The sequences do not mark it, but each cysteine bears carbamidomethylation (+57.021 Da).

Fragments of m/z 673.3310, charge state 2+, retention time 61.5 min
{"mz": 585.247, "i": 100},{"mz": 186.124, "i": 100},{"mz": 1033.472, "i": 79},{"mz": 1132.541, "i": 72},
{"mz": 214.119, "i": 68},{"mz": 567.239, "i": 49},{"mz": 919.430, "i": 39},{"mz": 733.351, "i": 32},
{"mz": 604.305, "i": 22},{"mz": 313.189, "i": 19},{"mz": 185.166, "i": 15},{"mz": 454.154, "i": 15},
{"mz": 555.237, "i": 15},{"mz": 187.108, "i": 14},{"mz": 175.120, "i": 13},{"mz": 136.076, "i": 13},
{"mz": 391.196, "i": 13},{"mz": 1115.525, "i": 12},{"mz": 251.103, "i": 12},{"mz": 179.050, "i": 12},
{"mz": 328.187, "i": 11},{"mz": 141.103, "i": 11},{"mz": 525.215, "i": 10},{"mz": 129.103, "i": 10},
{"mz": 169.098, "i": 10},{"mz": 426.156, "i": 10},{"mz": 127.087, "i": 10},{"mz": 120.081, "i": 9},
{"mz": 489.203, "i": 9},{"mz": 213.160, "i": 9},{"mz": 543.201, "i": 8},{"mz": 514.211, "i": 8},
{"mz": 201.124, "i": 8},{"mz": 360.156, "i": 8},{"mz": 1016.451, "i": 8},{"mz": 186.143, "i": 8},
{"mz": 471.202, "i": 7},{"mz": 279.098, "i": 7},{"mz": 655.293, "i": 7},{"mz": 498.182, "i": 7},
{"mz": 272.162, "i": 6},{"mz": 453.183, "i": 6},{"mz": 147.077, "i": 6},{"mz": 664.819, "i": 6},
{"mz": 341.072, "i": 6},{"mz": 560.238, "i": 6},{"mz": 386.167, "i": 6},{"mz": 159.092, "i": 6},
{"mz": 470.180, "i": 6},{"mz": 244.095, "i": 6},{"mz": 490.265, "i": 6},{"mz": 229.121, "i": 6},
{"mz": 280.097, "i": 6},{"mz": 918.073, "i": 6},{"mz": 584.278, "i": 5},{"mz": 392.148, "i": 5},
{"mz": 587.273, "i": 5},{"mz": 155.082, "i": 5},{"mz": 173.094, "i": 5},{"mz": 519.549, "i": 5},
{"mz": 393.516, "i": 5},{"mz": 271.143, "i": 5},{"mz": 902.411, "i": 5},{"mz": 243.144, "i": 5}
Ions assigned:
immonium W 159.092
internal VS-H2O 169.098
y1 175.120
a2 186.124
internal VS 187.108
b2 214.119
internal EN 244.095
b3 313.189
y3 391.196
y4 490.265
y5-NH3 587.273
y5 604.305
prec-NH3^2 664.819
y6 733.351
y7-NH3 902.411
y7 919.430
y8-NH3 1016.451
y8 1033.472
y9-NH3 1115.525
y9 1132.541
Best match: NVVNWENVSER
Confidence: 0.99
Mods: none
Calculated monoisotopic mass: 1344.6422 Da
Error: +3.9 ppm
Cleavages seen: 8 of 10
Source protein: Superoxide dismutase (sod2, Q6P980)
Precursor neutral mass: 1344.647 Da
Termini: one end was not made by the enzyme
Order not shown by the fragments: N1-V2, S9-E10

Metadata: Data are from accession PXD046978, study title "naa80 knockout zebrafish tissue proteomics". Sample from Danio rerio. Sample details: material: gut; genotype: wild type. The protease here was trypsin. Acquisition details: instrument Orbitrap Exploris 480, fragmentation HCD.